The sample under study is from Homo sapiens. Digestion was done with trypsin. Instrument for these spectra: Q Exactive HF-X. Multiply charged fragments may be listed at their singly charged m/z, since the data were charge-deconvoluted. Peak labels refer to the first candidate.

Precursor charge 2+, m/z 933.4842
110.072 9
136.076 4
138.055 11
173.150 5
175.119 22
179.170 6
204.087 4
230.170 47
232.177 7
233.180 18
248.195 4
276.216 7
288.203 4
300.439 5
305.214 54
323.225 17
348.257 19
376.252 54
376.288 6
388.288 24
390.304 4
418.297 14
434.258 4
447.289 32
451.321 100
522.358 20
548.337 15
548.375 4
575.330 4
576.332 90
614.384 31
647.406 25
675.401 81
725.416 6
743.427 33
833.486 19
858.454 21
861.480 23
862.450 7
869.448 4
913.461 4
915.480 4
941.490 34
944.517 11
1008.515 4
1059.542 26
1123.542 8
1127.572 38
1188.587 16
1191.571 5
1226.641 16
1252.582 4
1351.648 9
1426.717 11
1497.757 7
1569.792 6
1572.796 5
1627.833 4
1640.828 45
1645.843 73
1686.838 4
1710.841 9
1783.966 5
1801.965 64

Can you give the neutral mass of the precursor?
(m/z − 1.00728) × 2 = 1864.954 Da.

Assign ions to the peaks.
451.321 (y1), 614.384 (y2), 743.427 (y3), 858.454 (y4), 1191.571 (y6), 376.252 (b1), 447.289 (b2), 576.332 (b3), 675.401 (b4), 861.480 (b5), 1008.515 (b6), 1123.542 (b7), 1252.582 (b8), 725.416 (y3-H2O), 941.490 (y5-CH4SO), 1127.572 (y6-CH4SO), 1226.641 (y7-CH4SO), 1426.717 (y9-CH4SO), 944.517 (b6-CH4SO), 1059.542 (b7-CH4SO), 1188.587 (b8-CH4SO), 1351.648 (b9-CH4SO), 348.257 (a1), 548.337 (a3), 647.406 (a4), 833.486 (a5), 136.076 (imm(Y)), 305.214 (whole tag)

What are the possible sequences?
(tmtpro)-AAEVWM(ox)DEYK(tmtpro)
Probability: 0.99

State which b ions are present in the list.
b1, b2, b3, b4, b5, b6, b7 and b8.